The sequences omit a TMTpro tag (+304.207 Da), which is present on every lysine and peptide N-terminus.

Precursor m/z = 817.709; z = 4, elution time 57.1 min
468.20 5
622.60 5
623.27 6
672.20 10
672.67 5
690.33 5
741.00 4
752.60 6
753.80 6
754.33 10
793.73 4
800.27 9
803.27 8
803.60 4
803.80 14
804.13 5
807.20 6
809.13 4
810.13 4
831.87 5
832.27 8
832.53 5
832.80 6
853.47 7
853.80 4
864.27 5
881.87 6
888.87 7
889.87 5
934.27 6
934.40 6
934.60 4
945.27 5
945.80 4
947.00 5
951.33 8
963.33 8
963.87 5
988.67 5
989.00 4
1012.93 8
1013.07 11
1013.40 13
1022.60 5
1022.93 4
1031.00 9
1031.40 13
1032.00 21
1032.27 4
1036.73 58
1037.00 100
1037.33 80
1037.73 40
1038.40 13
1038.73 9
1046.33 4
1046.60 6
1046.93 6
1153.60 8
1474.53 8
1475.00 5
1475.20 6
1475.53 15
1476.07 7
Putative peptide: YGGETKVYVGNLGTGAGKGELER, 0.90
Chemical formula: C126[13C]21H238N32[15N]6O44
Explained intensity: 10%
Bond coverage: 5 of 22
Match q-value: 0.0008
Protein: Serine/arginine-rich splicing factor 7 (SRSF7, Q16629)
Organism: Homo sapiens
Stretches of unproven order: G2-K6, V9-E22
Peak identities: 1012.93 y17++, 468.20 b1 +Y, 672.20 b7++, 754.33 b8++ +Y, 1032.00 b22+++, 803.80 y13++ or b9++

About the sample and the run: organism=Homo sapiens. Dual cross-linking (DSG, formaldehyde), feeder depletion, nuclear chromatin sonication, anti-PCGF3+5 immunoprecipitation, on-bead trypsin digestion, TMT 16-plex labelling (qPLEX-RIME), Orbitrap Fusion Lumos LC-MS/MS; processed in Proteome Discoverer. Recorded for this sample: material: pluripotent stem cell chromatin; extract: anti-PCGF3+5 chromatin immunoprecipitation (RIME). The peptides result from digestion with trypsin. Mass spectrometer: Orbitrap Fusion Lumos. Fragmentation method: CID. Fragment masses are of low resolution, good to about 0.5 m/z.